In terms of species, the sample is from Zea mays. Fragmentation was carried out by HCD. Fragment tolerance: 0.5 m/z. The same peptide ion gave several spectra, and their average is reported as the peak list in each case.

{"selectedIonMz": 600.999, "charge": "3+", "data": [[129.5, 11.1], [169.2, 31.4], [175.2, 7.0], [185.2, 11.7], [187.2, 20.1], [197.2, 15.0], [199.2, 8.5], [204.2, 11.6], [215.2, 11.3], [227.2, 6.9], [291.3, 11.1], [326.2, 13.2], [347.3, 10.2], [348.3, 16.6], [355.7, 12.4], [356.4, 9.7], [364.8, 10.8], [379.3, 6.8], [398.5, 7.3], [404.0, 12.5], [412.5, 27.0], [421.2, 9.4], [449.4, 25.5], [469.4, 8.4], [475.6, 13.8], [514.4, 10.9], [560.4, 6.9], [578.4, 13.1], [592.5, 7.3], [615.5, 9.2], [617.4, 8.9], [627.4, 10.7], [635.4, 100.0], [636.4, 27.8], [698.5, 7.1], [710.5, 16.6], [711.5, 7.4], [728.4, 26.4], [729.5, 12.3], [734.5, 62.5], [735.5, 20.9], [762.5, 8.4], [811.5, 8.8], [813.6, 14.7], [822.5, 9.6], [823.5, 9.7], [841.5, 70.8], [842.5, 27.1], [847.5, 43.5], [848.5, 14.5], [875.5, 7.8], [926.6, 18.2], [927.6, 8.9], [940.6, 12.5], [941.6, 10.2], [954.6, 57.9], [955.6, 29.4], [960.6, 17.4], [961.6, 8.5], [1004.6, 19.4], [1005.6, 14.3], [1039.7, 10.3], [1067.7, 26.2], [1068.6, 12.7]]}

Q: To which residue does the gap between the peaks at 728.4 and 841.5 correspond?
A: That is a gap of 113.1, so it matches leucine or isoleucine (L/I) (residue mass 113.1).

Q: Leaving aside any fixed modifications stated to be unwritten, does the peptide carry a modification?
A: No, there is none to report.

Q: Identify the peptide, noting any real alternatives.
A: {"LRDNQTLILVGETGSGK": 0.99}

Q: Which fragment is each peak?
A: y2-NH3 (187.2) | y2 (204.2) | y3 (291.3) | y4 (348.3) | b6++ (364.8) | b7++ (421.2) | y5 (449.4) | y6-H2O (560.4) | y6 (578.4) | y7-H2O (617.4) | b5 (627.4) | y7 (635.4) | y7 isotope (636.4) | b6-H2O (710.5) | b6 (728.4) | b6 isotope (729.5) | y8 (734.5) | y8 isotope (735.5) | a7 (813.6) | b7-H2O (823.5) | b7 (841.5) | b7 isotope (842.5) | y9 (847.5) | y9 isotope (848.5) | b8 (954.6) | b8 isotope (955.6) | y10 (960.6) | y10 isotope (961.6) | b9 (1067.7) | b9 isotope (1068.6)